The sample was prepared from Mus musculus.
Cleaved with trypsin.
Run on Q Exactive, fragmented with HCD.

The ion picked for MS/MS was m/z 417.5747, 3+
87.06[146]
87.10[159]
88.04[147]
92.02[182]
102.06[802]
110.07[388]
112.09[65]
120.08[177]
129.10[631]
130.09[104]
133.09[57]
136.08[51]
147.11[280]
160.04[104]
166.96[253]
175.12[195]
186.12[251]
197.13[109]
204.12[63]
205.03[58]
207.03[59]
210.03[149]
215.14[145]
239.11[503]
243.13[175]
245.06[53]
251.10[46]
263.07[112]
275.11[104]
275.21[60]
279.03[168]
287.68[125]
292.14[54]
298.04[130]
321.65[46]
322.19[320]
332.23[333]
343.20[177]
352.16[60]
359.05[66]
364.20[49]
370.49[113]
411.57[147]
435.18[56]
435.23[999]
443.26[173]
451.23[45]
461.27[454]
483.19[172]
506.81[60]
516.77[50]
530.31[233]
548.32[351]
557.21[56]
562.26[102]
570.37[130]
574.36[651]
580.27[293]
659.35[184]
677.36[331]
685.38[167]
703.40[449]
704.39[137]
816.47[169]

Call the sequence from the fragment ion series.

The precursor sits at m/z 417.5747 with charge 3+, so the neutral mass is 1249.702 Da.

Here is the y series, read from the C-terminus and starting from water plus a proton (19.018):
y1 147.11: +128.09 = K
y2 275.21: +128.10 = K
y3 332.23: +57.02 = G
y4 461.27: +129.04 = E
y5 574.36: +113.09 = L/I
y6 703.40: +129.04 = E
y7 816.47: +113.07 = L/I
Difference between MH+ and the last y ion: 434.24 = residues left unassigned

Reading the b ions from the N-terminus, with a proton (1.007) as the start:
b2 239.11: +238.10 = a gap consistent with H + T
b4 435.23: +196.12 = a gap consistent with P + V
b5 548.32: +113.09 = L/I
b6 677.36: +129.04 = E

Sequence with mass gaps: {238.10}{196.12}LELEGKK. Each L may be isoleucine.

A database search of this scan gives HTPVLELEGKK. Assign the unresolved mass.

HT accounts for the 238.10 gap (calc. 238.107).
PV accounts for the 196.12 gap (calc. 196.121).
Its calculated mass is 1249.703 Da, and the precursor gives 1249.702.

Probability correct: 99%
Explained peaks:
102.06 → immonium E
110.07 → immonium H
129.10 → y1-18
130.09 → y1-17
147.11 → y1
186.12 → int(GK)
197.13 → int(PV)
215.14 → int(LE-28)
239.11 → b2
243.13 → int(LE)
275.21 → y2
287.68 → y5(2+)
332.23 → y3
343.20 → y6-18(2+)
411.57 → precursor-18(3+)
435.23 → b4
443.26 → y4-18
461.27 → y4
506.81 → y9(2+)
530.31 → b5-18
548.32 → b5
574.36 → y5
659.35 → b6-18
677.36 → b6
703.40 → y6
816.47 → y7